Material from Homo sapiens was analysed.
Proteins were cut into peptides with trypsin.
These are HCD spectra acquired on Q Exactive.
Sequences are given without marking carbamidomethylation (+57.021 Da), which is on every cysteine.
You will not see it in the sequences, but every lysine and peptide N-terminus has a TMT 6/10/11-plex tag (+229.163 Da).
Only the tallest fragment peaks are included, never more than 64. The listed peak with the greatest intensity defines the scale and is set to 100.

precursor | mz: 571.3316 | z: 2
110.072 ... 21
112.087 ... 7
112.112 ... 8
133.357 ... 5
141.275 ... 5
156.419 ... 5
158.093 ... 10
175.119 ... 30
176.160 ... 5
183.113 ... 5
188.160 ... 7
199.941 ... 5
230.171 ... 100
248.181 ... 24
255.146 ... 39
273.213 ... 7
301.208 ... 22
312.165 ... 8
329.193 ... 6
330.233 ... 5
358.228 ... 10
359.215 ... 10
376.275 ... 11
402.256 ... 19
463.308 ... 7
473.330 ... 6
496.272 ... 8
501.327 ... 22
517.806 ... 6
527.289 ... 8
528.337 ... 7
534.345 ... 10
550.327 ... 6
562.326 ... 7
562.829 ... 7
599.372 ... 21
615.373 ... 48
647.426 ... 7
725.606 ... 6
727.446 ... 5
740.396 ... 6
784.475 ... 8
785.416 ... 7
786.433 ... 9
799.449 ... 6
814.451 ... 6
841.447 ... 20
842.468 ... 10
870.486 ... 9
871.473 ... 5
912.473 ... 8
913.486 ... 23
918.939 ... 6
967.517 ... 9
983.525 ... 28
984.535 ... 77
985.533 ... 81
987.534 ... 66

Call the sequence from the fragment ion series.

At charge 2+, a precursor m/z of 571.3316 gives a neutral mass of 1140.649 Da.

Reading the y ions from the C-terminus, with water plus a proton (19.018) as the start:
y1 175.119: +156.101 = R
y 527.289: +352.170 = a gap, left open
y 740.396: +213.107 = possibly G + R, or N + V
y 841.447: +101.051 = T
Last y -> MH+ (whole peptide): 300.21 = A with the terminal +229.16

b ions, from the N-terminus, starting at a proton (1.007):
b1 301.208: +300.201 = A with the terminal +229.16
b2 402.256: +101.048 = T
b3 501.327: +99.071 = V
b4 615.373: +114.046 = N
b6 799.449: +184.076 = possibly P + S
b7 870.486: +71.037 = A
Interval from the last b ion to the full peptide (MH+ less H2O): 253.16 = possibly P + R

Joining the ladders at b 870.486 and y 175.119: 97.06 = P

Result: ATVN[184.076 Da]APR, incomplete where a mass is shown.

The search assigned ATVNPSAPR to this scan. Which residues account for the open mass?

184.076: PS, 184.085 by calculation
Calculated mass 1140.645 Da; observed 1140.649 Da.

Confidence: 99%
Peak identities: 175.119 (y1) | 527.289 (y5) | 740.396 (y7) | 841.447 (y8) | 301.208 (b1) | 402.256 (b2) | 501.327 (b3) | 615.373 (b4) | 799.449 (b6) | 870.486 (b7) | 158.093 (y1-NH3) | 255.146 (y2-NH3) | 312.165 (y6-H2O²⁺) | 273.213 (a1) | 473.330 (a3) | 562.326 (p-H2O²⁺) | 112.087 (Imm-R-NH3) | 230.171 (intact tag) | 562.829 (p-H2O²⁺ iso1)